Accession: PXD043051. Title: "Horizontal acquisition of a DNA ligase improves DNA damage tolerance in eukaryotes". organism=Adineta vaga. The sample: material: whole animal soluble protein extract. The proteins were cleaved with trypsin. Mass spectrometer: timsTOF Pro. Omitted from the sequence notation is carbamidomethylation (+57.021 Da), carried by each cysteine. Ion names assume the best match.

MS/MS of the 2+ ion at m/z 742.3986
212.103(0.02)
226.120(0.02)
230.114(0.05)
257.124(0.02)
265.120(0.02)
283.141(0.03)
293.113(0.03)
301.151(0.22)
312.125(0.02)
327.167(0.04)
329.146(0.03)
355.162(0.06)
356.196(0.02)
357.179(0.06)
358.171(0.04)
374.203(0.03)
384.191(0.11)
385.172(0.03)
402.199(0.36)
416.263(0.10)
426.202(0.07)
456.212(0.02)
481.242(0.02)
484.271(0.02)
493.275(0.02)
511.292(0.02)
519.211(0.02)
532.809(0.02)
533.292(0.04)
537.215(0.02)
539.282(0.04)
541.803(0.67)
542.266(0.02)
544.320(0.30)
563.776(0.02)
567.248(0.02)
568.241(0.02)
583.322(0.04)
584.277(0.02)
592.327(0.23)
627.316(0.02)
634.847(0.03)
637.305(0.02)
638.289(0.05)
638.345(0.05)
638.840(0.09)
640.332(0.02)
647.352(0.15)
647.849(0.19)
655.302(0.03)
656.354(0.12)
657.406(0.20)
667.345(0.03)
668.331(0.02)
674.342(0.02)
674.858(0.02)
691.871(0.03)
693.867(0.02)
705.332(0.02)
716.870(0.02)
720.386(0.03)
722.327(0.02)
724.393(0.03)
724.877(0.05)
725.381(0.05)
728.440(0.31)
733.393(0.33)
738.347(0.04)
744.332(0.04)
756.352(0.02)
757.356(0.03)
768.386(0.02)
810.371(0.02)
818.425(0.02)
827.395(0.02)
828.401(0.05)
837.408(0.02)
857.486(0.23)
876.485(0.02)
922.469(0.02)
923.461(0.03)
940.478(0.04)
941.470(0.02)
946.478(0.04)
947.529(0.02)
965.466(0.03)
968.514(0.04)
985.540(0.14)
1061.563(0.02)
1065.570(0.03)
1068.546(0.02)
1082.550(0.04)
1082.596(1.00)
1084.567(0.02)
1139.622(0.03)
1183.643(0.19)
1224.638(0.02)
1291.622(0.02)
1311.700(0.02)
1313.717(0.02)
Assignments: 416.263: y3+, 544.320: y4+, 657.406: y5+, 728.440: y6+, 857.486: y7+, 985.540: y8+, 493.275: y8++, 1082.596: y9+, 541.803: y9++, 1183.643: y10+, 592.327: y10++, 1311.700: y11+, 656.354: y11++, 691.871: y12++, 301.151: b3+, 402.199: b4+, 627.316: b6+, 756.352: b7+, 827.395: b8+, 940.478: b9+, 1068.546: b10+, 968.514: y8-NH3+, 484.271: y8-H2O++, 1065.570: y9-NH3+, 533.292: y9-NH3++, 583.322: y10-H2O++, 647.352: y11-H2O++, 647.849: y11-NH3++, 283.141: b3-H2O+, 384.191: b4-H2O+, 385.172: b4-NH3+, 481.242: b5-H2O+, 738.347: b7-H2O+, 810.371: b8-NH3+, 922.469: b9-H2O+, 374.203: a4+, 733.393: prec-H2O++, 212.103: internal QT-H2O, 226.120: internal PQ, 230.114: internal QT, 257.124: internal QQ, 327.167: internal QTP, 329.146: internal QEA, 355.162: internal PQE, 426.202: internal PQEA, 456.212: internal TPQE, 539.282: internal PQEAI, 667.345: internal PQEAIQ
Interpretation: TAQTPQEAIQQLR (99%)
Calculated mass: 1482.7791 Da; Error: +2.4 ppm; Cleavages seen: 10 of 12; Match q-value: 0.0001; Neutral mass: 1482.783 Da; Order taken from the database: Q11-R13